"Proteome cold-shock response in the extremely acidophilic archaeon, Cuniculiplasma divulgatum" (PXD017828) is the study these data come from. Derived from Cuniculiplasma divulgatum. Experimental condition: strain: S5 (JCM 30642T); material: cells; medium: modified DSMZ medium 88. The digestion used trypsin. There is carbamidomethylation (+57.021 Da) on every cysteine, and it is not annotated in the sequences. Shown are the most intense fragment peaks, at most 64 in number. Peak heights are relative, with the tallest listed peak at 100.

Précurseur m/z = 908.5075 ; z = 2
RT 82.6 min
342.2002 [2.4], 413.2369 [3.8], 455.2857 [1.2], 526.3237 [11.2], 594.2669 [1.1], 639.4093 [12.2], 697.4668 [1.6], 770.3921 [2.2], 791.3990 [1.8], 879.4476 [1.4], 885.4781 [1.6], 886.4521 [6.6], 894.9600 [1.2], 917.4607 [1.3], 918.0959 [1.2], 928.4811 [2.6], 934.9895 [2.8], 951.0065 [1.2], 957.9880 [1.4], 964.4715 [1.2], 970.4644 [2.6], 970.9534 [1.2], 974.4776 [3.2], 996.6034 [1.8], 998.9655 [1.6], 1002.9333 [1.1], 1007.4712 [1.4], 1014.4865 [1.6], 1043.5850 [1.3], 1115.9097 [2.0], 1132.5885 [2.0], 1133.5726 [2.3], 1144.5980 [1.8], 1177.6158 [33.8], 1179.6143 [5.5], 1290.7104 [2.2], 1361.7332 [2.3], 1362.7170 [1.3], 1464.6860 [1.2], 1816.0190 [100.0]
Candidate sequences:
* IDLIAIPAALSDFTVEK [strong, 90%]
Mods: none
Chemical formula: C84H138N18O26
Calculated monoisotopic mass: 1815.0030 Da
Precursor mass error: -1.4 ppm
Intensity explained: 74%
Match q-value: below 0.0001
Observed mass: 1815.000 Da
Annotation:
342.2002 [2.4] [b3], 413.2369 [3.8] [int(DLIA)], 455.2857 [1.2] [b4], 526.3237 [11.2] [b5], 594.2669 [1.1] [?], 639.4093 [12.2] [b6], 697.4668 [1.6] [?], 770.3921 [2.2] [?], 791.3990 [1.8] [?], 879.4476 [1.4] [?], 885.4781 [1.6] [?], 886.4521 [6.6] [?], 894.9600 [1.2] [?], 917.4607 [1.3] [?], 918.0959 [1.2] [?], 928.4811 [2.6] [?], 934.9895 [2.8] [?], 951.0065 [1.2] [?], 957.9880 [1.4] [?], 964.4715 [1.2] [?], 970.4644 [2.6] [?], 970.9534 [1.2] [?], 974.4776 [3.2] [?], 996.6034 [1.8] [?], 998.9655 [1.6] [?], 1002.9333 [1.1] [?], 1007.4712 [1.4] [?], 1014.4865 [1.6] [?], 1043.5850 [1.3] [?], 1115.9097 [2.0] [?], 1132.5885 [2.0] [?], 1133.5726 [2.3] [?], 1144.5980 [1.8] [?], 1177.6158 [33.8] [y11], 1179.6143 [5.5] [?], 1290.7104 [2.2] [y12], 1361.7332 [2.3] [y13], 1362.7170 [1.3] [?], 1464.6860 [1.2] [?], 1816.0190 [100.0] [p]